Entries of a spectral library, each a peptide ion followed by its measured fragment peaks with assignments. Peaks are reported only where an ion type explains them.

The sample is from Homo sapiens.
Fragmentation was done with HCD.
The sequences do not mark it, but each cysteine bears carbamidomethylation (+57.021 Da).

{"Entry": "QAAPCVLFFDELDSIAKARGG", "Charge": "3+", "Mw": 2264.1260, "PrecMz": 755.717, "mz": [101.071,102.055,120.081,173.129,183.077,185.129,200.103,201.123,245.077,254.112,258.091,261.158,271.139,357.158,392.146,410.171,470.245,488.291,559.332,609.282,617.307,627.292,672.415,722.362,740.373,759.447,869.432,874.471,987.549,997.984,1116.588,1231.621,1378.673], "abundance": [47,51,863,58,51,66,179,55,169,179,241,55,277,325,59,91,96,337,835,100,100,225,332,98,220,663,79,1000,298,63,201,294,215], "assignment": ["a1","Imm-E","Imm-F","SI-28 internal","b2-17","IA internal","b2","SI internal","DE internal","b3-17","PC internal","LF internal","b3","PCV internal","FDE internal","FFD internal","PCVL internal","y5","y6","b6-18","PCVLF internal","b6","y7","b7-18","b7","y8","b8-18","y9","y10","y18(2+)","y11","y12","y13"]}
Conf.: 99%

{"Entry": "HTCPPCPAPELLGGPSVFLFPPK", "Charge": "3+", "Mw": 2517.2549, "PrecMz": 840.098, "mz": [110.072,120.081,129.103,130.087,141.102,147.113,169.097,185.092,199.108,227.103,244.166,266.151,297.130,323.208,340.187,341.219,355.144,377.144,395.194,399.145,425.670,453.272,461.190,488.288,509.717,516.302,523.234,574.239,630.780,687.319,735.272,748.443,753.281,847.509,893.373,903.360,904.359,921.371,934.533,1031.595,1088.616,1145.637,1147.467,1258.719,1260.550,1371.805,1373.635,1487.675,1597.909], "abundance": [91,216,82,48,67,68,64,27,112,512,186,45,58,27,349,1000,89,81,91,107,72,50,67,150,44,51,144,57,76,50,26,111,488,44,80,44,47,775,48,227,215,597,284,175,165,50,47,62,82], "assignment": ["Imm-H","Imm-F","y1-18","y1-17","PA-28 internal","y1","PA internal","PS internal","PE-28 internal","PE internal","y2","PAP internal","b5(2+)","y3-18","PEL internal","y3","CPP internal","b6(2+)","PAPE internal","b3","b7(2+)","PELL internal","b8(2+)","y4","b9(2+)","y9(2+)","PPCPA internal","b10(2+)","b11(2+)","b12(2+)","b6-18","y6","b6","y7","a8","b8-18","b8-18 13C","b8","y8","y9","y10","y11","b10","y12","b11","y13","b12","b14","y15"]}
Conf.: 99%

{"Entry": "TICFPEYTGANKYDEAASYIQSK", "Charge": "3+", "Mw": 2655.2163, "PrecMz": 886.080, "mz": [187.144,215.139,227.102,230.113,234.145,280.111,308.107,344.194,345.178,362.203,375.168,390.165,475.284,638.350,725.381,796.417,867.459,873.411,880.403,954.948,996.494,1059.486,1067.999,1111.526,1141.530,1221.558,1274.604], "abundance": [1000,333,102,162,86,505,180,72,45,78,529,68,180,52,60,65,91,78,79,162,165,183,961,70,311,339,92], "assignment": ["a2","b2","PE internal","TGA internal","y2","CF-28 internal","CF internal","y3-18","y3-17","y3","b3","PEY internal","y4","y5","y6","y7","y8","y16(2+)","precursor-17(3+)","y17(2+)","y9","y19-17(2+)","y19(2+)","y10","y20(2+)","y21(2+)","y11"]}
Conf.: 99%

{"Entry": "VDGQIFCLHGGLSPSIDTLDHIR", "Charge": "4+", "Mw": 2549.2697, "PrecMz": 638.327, "mz": [187.107,215.103,288.202,301.114,400.185,413.200,425.261,435.225,491.766,540.289,574.810,583.810,627.330,653.371,680.015,717.710,754.429,779.399,809.411,851.430,869.443,982.526,1019.521,1069.566,1166.609], "abundance": [451,491,86,430,116,103,435,120,88,589,90,555,89,268,227,85,579,268,276,107,1000,234,358,238,457], "assignment": ["a2","b2","y2","DGQ internal","b4","PSID internal","y3","y7(2+)","y8(2+)","y4","y10-18(2+)","y10(2+)","y11(2+)","y5","y18(3+)","y19(3+)","y6","y21(3+)","y15(2+)","y7-18","y7","y8","y18(2+)","y9","y10"]}
Conf.: 99%